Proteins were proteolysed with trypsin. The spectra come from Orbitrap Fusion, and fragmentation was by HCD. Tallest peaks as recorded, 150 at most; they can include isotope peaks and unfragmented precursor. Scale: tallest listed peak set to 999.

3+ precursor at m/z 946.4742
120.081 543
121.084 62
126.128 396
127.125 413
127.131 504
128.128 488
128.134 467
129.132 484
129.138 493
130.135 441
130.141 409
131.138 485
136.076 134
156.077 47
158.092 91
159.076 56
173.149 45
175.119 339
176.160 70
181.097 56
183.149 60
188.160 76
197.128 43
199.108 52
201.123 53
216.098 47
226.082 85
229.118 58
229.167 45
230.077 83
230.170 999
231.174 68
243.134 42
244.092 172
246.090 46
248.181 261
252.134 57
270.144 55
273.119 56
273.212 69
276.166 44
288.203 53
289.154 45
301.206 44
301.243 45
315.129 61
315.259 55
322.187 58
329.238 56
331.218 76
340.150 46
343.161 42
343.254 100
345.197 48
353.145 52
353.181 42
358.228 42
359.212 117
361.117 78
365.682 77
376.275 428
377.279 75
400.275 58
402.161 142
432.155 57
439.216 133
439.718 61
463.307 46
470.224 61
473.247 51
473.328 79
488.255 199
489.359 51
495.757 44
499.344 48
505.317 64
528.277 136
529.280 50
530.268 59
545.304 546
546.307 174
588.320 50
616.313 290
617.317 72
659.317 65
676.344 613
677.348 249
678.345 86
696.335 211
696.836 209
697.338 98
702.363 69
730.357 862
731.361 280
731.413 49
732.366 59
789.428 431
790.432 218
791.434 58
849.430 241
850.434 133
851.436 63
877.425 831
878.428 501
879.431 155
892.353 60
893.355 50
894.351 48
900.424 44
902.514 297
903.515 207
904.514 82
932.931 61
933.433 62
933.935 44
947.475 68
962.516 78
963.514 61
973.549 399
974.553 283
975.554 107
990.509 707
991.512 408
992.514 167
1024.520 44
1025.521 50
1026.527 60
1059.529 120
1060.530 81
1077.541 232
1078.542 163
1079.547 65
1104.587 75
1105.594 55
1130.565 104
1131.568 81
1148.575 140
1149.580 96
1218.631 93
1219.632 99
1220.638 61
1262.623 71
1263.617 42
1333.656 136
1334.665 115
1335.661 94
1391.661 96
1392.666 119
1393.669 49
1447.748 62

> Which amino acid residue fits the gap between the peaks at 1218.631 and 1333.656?
The residue mass of aspartate (D) is 115.027, which matches the gap of 115.025.

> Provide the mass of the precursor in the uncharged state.
Mass (neutral) 2836.401 Da, computed as (m/z − 1.00728) × 3.

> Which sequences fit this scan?
(tmt)-EEQNFISANEIDNMALIMPTATR - 99%

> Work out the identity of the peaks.
| m/z | ion |
|---|---|
| 120.081 | immonium F |
| 121.084 | immonium F iso1 |
| 126.128 | reporter ion |
| 127.125 | reporter ion |
| 127.131 | reporter ion |
| 128.128 | reporter ion |
| 128.134 | reporter ion |
| 129.132 | reporter ion |
| 129.138 | reporter ion |
| 130.135 | reporter ion |
| 130.141 | reporter ion |
| 131.138 | reporter ion |
| 158.092 | y1-NH3 |
| 159.076 | internal-SA |
| 175.119 | y1 |
| 181.097 | internal-PT-H2O |
| 199.108 | internal-PT |
| 201.123 | internal-IS |
| 216.098 | internal-NE-CO |
| 226.082 | internal-NE-H2O |
| 229.118 | internal-ID |
| 230.077 | internal-DN |
| 230.170 | intact tag |
| 231.174 | intact tag iso1 |
| 243.134 | internal-EI |
| 244.092 | internal-NE |
| 246.090 | internal-NM |
| 252.134 | internal-PTA-H2O |
| 270.144 | internal-PTA |
| 273.119 | internal-SAN |
| 276.166 | y2 |
| 315.129 | internal-ANE |
| 331.218 | a1 |
| 343.161 | internal-IDN |
| 359.212 | b1 |
| 361.117 | internal-DNM |
| 402.161 | internal-SANE |
| 432.155 | internal-DNMA |
| 488.255 | b2 |
| 528.277 | y5-NH3 |
| 529.280 | y5-NH3 iso1 |
| 545.304 | y5 |
| 546.307 | y5 iso1 |
| 588.320 | a3 |
| 616.313 | b3 |
| 617.317 | b3 iso1 |
| 659.317 | y6-NH3 |
| 676.344 | y6 |
| 677.348 | y6 iso1 |
| 678.345 | y6 iso2 |
| 702.363 | a4 |
| 730.357 | b4 |
| 731.361 | b4 iso1 |
| 732.366 | b4 iso2 |
| 789.428 | y7 |
| 790.432 | y7 iso1 |
| 791.434 | y7 iso2 |
| 849.430 | a5 |
| 850.434 | a5 iso1 |
| 851.436 | a5 iso2 |
| 877.425 | b5 |
| 878.428 | b5 iso1 |
| 879.431 | b5 iso2 |
| 902.514 | y8 |
| 903.515 | y8 iso1 |
| 904.514 | y8 iso2 |
| 962.516 | a6 |
| 963.514 | a6 iso1 |
| 973.549 | y9 |
| 974.553 | y9 iso1 |
| 975.554 | y9 iso2 |
| 990.509 | b6 |
| 991.512 | b6 iso1 |
| 992.514 | b6 iso2 |
| 1059.529 | b7-H2O |
| 1060.530 | b7-H2O iso1 |
| 1077.541 | b7 |
| 1078.542 | b7 iso1 |
| 1079.547 | b7 iso2 |
| 1104.587 | y10 |
| 1105.594 | y10 iso1 |
| 1130.565 | b8-H2O |
| 1131.568 | b8-H2O iso1 |
| 1148.575 | b8 |
| 1149.580 | b8 iso1 |
| 1218.631 | y11 |
| 1219.632 | y11 iso1 |
| 1220.638 | y11 iso2 |
| 1262.623 | b9 |
| 1263.617 | b9 iso1 |
| 1333.656 | y12 |
| 1334.665 | y12 iso1 |
| 1335.661 | y12 iso2 |
| 1391.661 | b10 |
| 1392.666 | b10 iso1 |
| 1393.669 | b10 iso2 |

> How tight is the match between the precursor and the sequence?
Using the theoretical m/z of 946.4719, one obtains an error of +2.4 ppm.